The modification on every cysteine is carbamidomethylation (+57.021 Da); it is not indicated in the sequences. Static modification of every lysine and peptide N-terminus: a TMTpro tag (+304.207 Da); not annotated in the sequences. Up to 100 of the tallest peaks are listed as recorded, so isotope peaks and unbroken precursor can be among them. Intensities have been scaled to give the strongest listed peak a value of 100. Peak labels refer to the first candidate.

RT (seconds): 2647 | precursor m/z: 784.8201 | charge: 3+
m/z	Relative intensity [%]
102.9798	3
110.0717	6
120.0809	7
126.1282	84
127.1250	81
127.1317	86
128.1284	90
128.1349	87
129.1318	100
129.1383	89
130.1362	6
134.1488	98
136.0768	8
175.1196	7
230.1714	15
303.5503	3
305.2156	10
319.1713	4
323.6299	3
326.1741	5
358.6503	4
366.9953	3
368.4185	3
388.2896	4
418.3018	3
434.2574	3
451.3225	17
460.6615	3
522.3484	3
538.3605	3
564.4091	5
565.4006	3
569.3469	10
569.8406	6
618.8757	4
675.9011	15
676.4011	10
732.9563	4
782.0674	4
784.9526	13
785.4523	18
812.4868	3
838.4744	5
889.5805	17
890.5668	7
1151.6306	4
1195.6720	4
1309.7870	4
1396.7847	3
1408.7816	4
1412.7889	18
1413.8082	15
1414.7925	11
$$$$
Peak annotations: 126.1282: reporter ion; 127.1250: reporter ion; 127.1317: reporter ion; 128.1284: reporter ion; 128.1349: reporter ion; 129.1318: reporter ion; 129.1383: reporter ion; 130.1362: reporter ion; 134.1488: reporter ion; 305.2156: intact tag; 326.1741: int(IPD); 434.2574: b1+; 451.3225: y1+; 564.4091: y2+; 569.3469: b5++; 618.8757: b6++; 675.9011: b7++; 676.4011: b7++ M+1; 838.4744: b10++; 889.5805: y5+
Hits:
1) EGVKDVNIPDLIK: 99%
Chemical formula: C88[13C]21H185N19[15N]6O30 | Precursor mass error: +5.9 ppm | Bonds covered: 8 of 12 | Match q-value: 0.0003 | Residues whose order the peaks leave open: G2-D5, P9-D10

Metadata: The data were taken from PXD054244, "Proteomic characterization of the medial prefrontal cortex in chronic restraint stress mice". The sample material stems from Mus musculus. The sample: material: medial prefrontal cortex. The digesting enzyme was trypsin. Source instrument: Orbitrap Fusion Lumos.